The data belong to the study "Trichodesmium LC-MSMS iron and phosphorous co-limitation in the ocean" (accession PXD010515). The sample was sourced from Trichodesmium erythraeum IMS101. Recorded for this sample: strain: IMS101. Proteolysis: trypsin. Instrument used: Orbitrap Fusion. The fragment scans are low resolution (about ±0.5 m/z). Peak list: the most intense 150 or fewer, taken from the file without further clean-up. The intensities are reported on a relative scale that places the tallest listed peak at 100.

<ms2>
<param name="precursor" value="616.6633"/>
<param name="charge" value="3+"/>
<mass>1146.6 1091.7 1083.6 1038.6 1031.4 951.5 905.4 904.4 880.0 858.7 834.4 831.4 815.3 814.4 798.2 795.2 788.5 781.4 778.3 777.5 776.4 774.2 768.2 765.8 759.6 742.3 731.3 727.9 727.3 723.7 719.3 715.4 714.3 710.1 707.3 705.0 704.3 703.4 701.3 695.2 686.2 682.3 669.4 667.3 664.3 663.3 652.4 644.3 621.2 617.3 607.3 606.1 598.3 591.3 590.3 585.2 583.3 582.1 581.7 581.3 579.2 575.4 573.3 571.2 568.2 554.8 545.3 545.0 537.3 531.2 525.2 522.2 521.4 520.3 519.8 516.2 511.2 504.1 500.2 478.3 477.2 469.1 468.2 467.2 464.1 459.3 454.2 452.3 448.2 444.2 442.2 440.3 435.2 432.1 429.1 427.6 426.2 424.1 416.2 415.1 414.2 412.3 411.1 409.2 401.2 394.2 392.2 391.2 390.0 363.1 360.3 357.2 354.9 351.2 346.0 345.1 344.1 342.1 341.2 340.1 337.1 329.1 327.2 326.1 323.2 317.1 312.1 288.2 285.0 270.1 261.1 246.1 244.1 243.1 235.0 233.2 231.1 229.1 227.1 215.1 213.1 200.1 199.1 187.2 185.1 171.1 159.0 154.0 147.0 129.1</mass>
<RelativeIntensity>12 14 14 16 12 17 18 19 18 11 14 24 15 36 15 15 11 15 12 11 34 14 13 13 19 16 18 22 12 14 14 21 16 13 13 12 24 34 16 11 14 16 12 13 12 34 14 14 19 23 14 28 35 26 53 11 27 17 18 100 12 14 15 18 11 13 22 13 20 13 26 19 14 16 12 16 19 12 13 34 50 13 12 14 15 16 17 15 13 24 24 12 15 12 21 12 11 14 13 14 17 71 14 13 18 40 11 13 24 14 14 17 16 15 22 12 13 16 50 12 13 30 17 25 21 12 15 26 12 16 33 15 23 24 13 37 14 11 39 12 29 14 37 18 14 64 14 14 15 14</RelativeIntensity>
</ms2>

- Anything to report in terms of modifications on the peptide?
  No, there is none to report.

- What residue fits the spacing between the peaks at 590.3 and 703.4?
  The match is leucine or isoleucine (L/I): gap 113.1, residue mass 113.1.

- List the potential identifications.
  LFSEALNELQLLSENK
P(correct): 0.99
Not ruled out: none in contention

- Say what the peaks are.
  y1 at 147.0 | y5 at 590.3 | y6 at 703.4 | y7 at 831.4 | y9++ at 537.3 | b8 at 904.4 | y7-NH3 at 814.4 | a2 at 233.2 | b2-H2O or y2-H2O at 243.1 | y2 or b2 at 261.1 | y4 or b4 at 477.2 | b10++ or y5-NH3 at 573.3 | y5 isotope at 591.3 | y7-NH3 isotope at 815.3